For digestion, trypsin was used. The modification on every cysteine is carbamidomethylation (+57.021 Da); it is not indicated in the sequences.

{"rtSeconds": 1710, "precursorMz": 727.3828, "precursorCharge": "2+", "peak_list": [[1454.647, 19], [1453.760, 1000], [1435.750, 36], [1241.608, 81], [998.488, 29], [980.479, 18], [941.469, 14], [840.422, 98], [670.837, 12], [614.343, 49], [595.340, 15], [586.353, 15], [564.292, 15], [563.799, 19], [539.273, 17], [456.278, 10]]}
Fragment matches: 539.27: y5, 840.42: y8 +PGF, 941.47: y9 +T, 998.49: y10 +G, 563.80: y11++ +K, 1241.61: y12 +D, 670.84: y13++ +V, 456.28: b4, 614.34: b6 +GT, 980.48: y10-H2O, 586.35: a6, 1453.76: precursor
Interpretation: IVDKGTPGFSFGTK
Conf.: 99%
Mods: none | Formula: C67H104N16O20 | Theoretical neutral mass: 1452.7613 Da | Error: -7.0 ppm | Bond coverage: 7 of 13 | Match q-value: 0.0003 | Peptide ends: one end was not made by the enzyme | Residues whose order the peaks leave open: P7-F9, S10-K14